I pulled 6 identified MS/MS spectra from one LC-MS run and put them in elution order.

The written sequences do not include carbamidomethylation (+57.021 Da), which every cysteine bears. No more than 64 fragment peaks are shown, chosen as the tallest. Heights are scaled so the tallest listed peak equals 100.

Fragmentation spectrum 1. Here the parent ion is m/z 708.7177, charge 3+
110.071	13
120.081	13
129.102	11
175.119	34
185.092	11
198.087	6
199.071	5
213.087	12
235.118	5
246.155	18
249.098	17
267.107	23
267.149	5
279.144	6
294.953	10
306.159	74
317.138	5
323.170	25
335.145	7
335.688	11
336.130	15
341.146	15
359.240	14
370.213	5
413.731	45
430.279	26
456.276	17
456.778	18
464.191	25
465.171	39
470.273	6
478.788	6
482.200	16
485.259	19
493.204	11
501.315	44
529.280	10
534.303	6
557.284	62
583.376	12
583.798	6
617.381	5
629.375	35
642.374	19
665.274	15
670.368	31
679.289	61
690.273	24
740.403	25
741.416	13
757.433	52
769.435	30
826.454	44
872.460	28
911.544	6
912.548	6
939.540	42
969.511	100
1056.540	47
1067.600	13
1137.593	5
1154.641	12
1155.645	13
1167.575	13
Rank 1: PPQPHIVGIQSPDQQAALAR isolated at M+1
Confidence in the match: 90%
Alternatives: nothing close
Peak labels: 110.071 = imm(H) | 175.119 = y_1 | 185.092 = internal SP | 213.087 = internal PD | 235.118 = internal PH | 246.155 = y_2 | 279.144 = b_5²⁺ | 323.170 = b_3 | 335.688 = b_6²⁺ | 341.146 = internal PDQ | 359.240 = y_3 | 413.731 = b_8²⁺ | 430.279 = y_4 | 470.273 = b_9²⁺ | 485.259 = y_9²⁺ | 501.315 = y_5 | 534.303 = b_10²⁺ | 557.284 = b_5 | 583.798 = y_11-H2O²⁺ | 617.381 = internal PHIVGI | 629.375 = y_6 | 642.374 = a_6 | 670.368 = b_6 | 740.403 = y_7-NH3 | 757.433 = y_7 | 769.435 = b_7 | 826.454 = b_8 | 872.460 = y_8 | 911.544 = a_9 | 912.548 = a_9+i | 939.540 = b_9 | 969.511 = y_9 | 1056.540 = y_10 | 1067.600 = b_10 | 1137.593 = b_11-NH3 | 1154.641 = b_11 | 1155.645 = b_11+i | 1167.575 = y_11-NH3

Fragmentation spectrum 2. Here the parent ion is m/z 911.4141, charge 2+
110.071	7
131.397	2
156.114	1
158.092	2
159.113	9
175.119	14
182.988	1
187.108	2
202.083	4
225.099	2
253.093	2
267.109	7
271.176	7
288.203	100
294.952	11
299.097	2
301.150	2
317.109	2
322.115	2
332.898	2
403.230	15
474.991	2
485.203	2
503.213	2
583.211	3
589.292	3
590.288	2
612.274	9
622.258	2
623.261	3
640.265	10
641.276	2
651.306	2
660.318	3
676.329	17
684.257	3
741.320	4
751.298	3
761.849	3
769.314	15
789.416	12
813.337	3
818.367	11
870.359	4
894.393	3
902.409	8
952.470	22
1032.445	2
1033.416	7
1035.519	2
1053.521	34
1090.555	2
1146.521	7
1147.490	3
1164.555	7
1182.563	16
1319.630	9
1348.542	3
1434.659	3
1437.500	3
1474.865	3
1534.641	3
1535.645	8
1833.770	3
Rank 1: SVNSDHETYLSADDLR
Confidence in the match: 99%
Alternatives: nothing close
Peak labels: 110.071 = imm(H) | 158.092 = y_1-NH3 | 159.113 = a_2 | 175.119 = y_1 | 187.108 = b_2 | 202.083 = internal NS | 225.099 = internal DH-CO | 253.093 = internal DH | 267.109 = internal HE | 271.176 = y_2-NH3 | 288.203 = y_2 | 299.097 = internal NSD-H2O | 301.150 = b_3 | 317.109 = internal NSD | 403.230 = y_3 | 485.203 = b_5-H2O | 503.213 = b_5 | 589.292 = y_5 | 612.274 = a_6 | 622.258 = b_6-H2O | 640.265 = b_6 | 651.306 = y_11-H2O²⁺ | 660.318 = y_11²⁺ | 676.329 = y_6 | 741.320 = a_7 | 751.298 = b_7-H2O | 769.314 = b_7 | 789.416 = y_7 | 818.367 = y_14²⁺ | 870.359 = b_8 | 902.409 = parent-H2O²⁺ | 952.470 = y_8 | 1033.416 = b_9 | 1035.519 = y_9-H2O | 1053.521 = y_9 | 1146.521 = b_10 | 1164.555 = y_10-H2O | 1182.563 = y_10 | 1319.630 = y_11 | 1434.659 = y_12 | 1534.641 = b_14

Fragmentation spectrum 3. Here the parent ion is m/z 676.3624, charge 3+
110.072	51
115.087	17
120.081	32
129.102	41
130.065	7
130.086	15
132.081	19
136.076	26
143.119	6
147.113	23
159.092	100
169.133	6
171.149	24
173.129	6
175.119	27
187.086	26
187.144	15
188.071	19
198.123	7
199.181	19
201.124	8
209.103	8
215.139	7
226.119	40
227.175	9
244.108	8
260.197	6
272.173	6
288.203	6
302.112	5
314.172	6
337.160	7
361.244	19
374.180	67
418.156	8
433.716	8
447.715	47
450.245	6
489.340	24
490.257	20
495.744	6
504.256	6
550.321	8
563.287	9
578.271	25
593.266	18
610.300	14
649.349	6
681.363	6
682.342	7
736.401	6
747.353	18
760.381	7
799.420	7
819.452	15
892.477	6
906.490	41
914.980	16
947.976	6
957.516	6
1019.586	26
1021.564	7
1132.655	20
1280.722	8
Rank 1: PQQNAAHFLLSTNDKTIK isolated at M+1
Confidence in the match: 90%
Alternatives: nothing close
Peak labels: 110.072 = imm(H) | 120.081 = imm(F) | 129.102 = y_1-H2O | 130.086 = y_1-NH3 | 147.113 = y_1 | 173.129 = internal LS-CO | 187.144 = internal TI-CO | 198.123 = a_2 | 199.181 = internal LL-CO | 201.124 = internal LS | 209.103 = internal AH | 215.139 = internal TI | 226.119 = b_2 | 227.175 = internal LL | 260.197 = y_2 | 361.244 = y_3 | 374.180 = b_7²⁺ | 418.156 = internal STND | 447.715 = b_8²⁺ | 489.340 = y_4 | 495.744 = b_9-NH3²⁺ | 504.256 = b_9²⁺ | 593.266 = b_6-NH3 | 610.300 = b_6 | 747.353 = b_7 | 819.452 = y_7 | 892.477 = y_16-NH3²⁺ | 906.490 = y_8 | 1132.655 = y_10

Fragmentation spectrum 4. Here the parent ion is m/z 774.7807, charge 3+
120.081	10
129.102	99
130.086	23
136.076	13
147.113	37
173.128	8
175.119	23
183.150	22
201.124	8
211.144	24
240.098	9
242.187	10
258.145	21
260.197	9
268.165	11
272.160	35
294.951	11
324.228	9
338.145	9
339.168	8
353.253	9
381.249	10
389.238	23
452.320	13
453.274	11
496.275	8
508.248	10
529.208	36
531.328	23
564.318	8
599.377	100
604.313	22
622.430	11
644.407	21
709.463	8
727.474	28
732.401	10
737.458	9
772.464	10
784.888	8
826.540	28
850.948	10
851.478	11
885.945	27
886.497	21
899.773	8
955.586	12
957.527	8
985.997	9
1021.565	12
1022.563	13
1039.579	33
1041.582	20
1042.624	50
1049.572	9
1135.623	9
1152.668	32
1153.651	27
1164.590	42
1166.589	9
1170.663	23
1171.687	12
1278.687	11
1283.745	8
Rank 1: KIGPILDNSTLQSEVKPILEK
Confidence in the match: 99%
Alternatives: nothing close
Peak labels: 129.102 = y_1-H2O | 130.086 = y_1-NH3 | 147.113 = y_1 | 183.150 = internal PI-CO | 211.144 = internal PI | 242.187 = b_2 | 258.145 = y_2-H2O | 268.165 = internal IGP | 324.228 = internal PIL | 381.249 = internal IGPI | 389.238 = y_3 | 452.320 = internal KPIL | 453.274 = internal PILE | 599.377 = y_5 | 622.430 = b_6 | 709.463 = y_6-H2O | 727.474 = y_6 | 737.458 = b_7 | 826.540 = y_7 | 850.948 = y_15²⁺ | 955.586 = y_8 | 1021.565 = b_10-H2O | 1022.563 = b_10-NH3 | 1039.579 = b_10 | 1042.624 = y_9 | 1135.623 = b_11-NH3 | 1152.668 = b_11 | 1153.651 = y_10-NH3 | 1170.663 = y_10 | 1283.745 = y_11

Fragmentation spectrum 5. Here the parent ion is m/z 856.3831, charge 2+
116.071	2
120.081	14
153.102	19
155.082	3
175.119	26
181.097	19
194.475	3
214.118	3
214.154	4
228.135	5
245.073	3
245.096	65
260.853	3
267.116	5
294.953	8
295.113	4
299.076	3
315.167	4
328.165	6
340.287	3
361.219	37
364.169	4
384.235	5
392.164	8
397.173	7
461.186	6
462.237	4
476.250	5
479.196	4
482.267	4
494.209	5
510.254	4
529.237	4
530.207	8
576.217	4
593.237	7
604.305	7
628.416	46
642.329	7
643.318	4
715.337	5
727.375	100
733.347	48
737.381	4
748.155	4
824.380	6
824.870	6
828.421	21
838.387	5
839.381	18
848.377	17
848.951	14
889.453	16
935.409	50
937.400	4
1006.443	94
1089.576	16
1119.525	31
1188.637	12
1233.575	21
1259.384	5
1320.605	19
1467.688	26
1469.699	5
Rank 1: PM[+15.9949]FSNLASDEQDSVR
Confidence in the match: 99%
Alternatives: nothing close
Peak labels: 120.081 = imm(F) | 175.119 = y_1 | 181.097 = b_2-CH4SO | 228.135 = internal NL | 245.096 = b_2 | 267.116 = internal M[+15.9949]F-CO | 295.113 = internal M[+15.9949]F | 315.167 = internal SNL | 328.165 = b_3-CH4SO | 361.219 = y_3 | 364.169 = a_3 | 392.164 = b_3 | 461.186 = b_4-H2O | 462.237 = internal FSNL | 476.250 = y_4 | 479.196 = b_4 | 576.217 = b_5-NH3 | 593.237 = b_5 | 604.305 = y_5 | 642.329 = b_6-CH4SO | 715.337 = y_6-H2O | 733.347 = y_6 | 824.380 = parent-CH4SO²⁺ | 848.377 = y_7 | 935.409 = y_8 | 1006.443 = y_9 | 1119.525 = y_10 | 1233.575 = y_11 | 1320.605 = y_12 | 1467.688 = y_13

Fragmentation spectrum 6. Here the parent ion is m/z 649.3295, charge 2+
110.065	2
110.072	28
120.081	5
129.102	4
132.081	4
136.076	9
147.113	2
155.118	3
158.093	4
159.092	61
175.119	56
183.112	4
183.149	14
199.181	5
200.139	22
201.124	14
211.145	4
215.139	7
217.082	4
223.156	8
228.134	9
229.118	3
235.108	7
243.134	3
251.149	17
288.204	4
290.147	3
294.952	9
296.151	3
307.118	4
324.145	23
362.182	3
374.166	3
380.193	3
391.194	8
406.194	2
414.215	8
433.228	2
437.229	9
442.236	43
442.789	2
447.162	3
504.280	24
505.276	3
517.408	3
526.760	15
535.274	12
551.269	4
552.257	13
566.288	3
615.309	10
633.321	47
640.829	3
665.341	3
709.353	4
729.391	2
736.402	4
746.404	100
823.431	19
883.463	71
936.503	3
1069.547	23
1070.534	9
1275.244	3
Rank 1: N[+0.9840]LWHLEITDR
Confidence in the match: 99%
Alternatives: nothing close
Peak labels: 110.072 = imm(H) | 158.093 = y_1-NH3 | 159.092 = imm(W) | 175.119 = y_1 | 201.124 = a_2 | 215.139 = internal IT | 217.082 = internal TD | 223.156 = internal HL-CO | 229.118 = b_2 | 243.134 = internal LE | 251.149 = internal HL | 290.147 = y_2 | 296.151 = internal WH-CO | 324.145 = internal WH | 362.182 = internal HLE-H2O | 374.166 = y_3-NH3 | 380.193 = internal HLE | 391.194 = y_3 | 433.228 = y_7-H2O²⁺ | 437.229 = internal LWH | 442.236 = y_7²⁺ | 504.280 = y_4 | 526.760 = y_8-NH3²⁺ | 535.274 = y_8²⁺ | 552.257 = b_4 | 615.309 = y_5-H2O | 633.321 = y_5 | 665.341 = b_5 | 746.404 = y_6 | 883.463 = y_7 | 1069.547 = y_8

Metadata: The sample under study is from Homo sapiens. Fragmentation used: HCD.